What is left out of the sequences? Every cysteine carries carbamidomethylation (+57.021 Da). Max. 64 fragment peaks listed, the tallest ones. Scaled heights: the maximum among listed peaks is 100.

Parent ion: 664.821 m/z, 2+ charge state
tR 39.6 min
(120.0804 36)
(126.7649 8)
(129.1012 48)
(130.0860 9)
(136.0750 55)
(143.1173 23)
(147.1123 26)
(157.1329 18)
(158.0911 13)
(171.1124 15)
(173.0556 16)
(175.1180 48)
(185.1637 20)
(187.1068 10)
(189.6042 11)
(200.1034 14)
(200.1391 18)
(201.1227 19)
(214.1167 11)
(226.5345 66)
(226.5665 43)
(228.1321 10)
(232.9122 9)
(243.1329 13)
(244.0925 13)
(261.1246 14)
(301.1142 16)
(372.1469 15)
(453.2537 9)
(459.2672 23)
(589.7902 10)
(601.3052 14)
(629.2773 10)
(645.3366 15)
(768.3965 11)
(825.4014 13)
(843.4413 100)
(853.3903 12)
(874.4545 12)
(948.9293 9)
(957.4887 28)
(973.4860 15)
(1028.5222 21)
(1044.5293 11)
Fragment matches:
| m/z | ion |
|---|---|
| 158.0911 | y1-NH3 |
| 173.0556 | b2 |
| 175.1180 | y1 |
| 301.1142 | b3 |
| 372.1469 | b4 |
| 459.2672 | y4 |
| 645.3366 | y5 |
| 843.4413 | y7 |
| 957.4887 | y8 |
| 1028.5222 | y9 |
What it could be:
  GDQANPTWGLNR (very strong)
Mods: none; Explained intensity: 32%; Bonds covered: 7 of 11; Peptide ends: one end was not made by the enzyme; Stretches of unproven order: G1-D2, P6-T7, G9-N11

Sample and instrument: Conditions of this sample: material: tomb wall material. The peptides come from proteins digested with trypsin. Fragment spectra were generated by HCD and measured on Orbitrap Exploris 480.